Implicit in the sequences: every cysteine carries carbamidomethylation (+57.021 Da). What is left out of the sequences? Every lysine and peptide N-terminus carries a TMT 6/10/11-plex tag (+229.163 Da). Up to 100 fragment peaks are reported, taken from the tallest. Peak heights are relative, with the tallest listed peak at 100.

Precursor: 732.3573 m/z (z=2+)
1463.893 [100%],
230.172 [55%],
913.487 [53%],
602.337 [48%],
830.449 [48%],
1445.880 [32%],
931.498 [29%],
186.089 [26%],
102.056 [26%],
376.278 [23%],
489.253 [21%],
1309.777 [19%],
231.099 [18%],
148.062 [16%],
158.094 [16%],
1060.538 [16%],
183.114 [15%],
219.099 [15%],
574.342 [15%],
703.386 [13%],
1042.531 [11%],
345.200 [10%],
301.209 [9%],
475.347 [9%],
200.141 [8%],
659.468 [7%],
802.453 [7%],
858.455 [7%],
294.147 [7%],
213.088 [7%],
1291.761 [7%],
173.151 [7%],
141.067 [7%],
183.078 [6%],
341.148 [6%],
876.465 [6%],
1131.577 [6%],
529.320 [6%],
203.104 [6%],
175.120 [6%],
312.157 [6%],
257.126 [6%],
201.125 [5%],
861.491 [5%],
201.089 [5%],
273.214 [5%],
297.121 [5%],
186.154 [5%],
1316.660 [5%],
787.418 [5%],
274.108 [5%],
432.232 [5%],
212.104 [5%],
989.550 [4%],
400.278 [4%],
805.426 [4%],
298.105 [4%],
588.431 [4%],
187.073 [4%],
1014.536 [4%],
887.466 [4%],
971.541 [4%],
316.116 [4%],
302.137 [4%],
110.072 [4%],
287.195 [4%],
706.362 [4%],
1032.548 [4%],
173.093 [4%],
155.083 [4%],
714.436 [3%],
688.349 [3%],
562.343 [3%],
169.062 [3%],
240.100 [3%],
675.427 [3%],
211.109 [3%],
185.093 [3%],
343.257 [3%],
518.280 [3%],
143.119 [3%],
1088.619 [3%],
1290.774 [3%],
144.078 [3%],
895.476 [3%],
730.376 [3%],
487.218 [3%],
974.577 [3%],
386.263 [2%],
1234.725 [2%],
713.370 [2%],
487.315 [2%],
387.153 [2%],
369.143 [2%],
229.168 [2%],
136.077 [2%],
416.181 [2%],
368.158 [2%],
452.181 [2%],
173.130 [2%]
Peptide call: DSGLEVTEANAE, near certain
PTMs: only the fixed ones; Calculated monoisotopic mass: 1462.6990 Da; Precursor mass error: +0.7 ppm; Share of listed intensity explained: 43%; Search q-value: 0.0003; From protein: 3-oxoacyl-[acyl-carrier-protein] synthase 2 (fabF, Q0K8M3); Position in protein: 88-99; Taxon: Cupriavidus necator; Peptide ends: one end was not made by the enzyme; Order taken from the database: E5-V6
Peak assignments:
immonium E: 102.06
y1: 148.06
y2-18: 201.09
y2: 219.10
tag ion: 230.17
int ANA: 257.13
int TEA: 302.14
y3-17: 316.12
b1: 345.20
y4-17: 387.15
int TEAN: 416.18
b2: 432.23
b3: 489.25
a4: 574.34
b4: 602.34
b5-18: 713.37
a6: 802.45
b6: 830.45
b7-18: 913.49
b7: 931.50
a8: 1032.55
b8-18: 1042.53
b8: 1060.54
b9: 1131.58
b11: 1316.66

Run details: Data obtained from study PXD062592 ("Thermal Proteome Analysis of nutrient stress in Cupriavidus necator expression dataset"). The sample is from Cupriavidus necator H16. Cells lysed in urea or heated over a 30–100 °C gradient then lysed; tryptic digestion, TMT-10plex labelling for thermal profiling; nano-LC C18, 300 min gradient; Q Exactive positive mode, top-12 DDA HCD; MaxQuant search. Conditions of this sample: strain: H16; material: cells. The proteins were cleaved with trypsin. The spectra were recorded on Q Exactive. Fragment m/z values are singly charged equivalents where a charge could be assigned, and as recorded otherwise.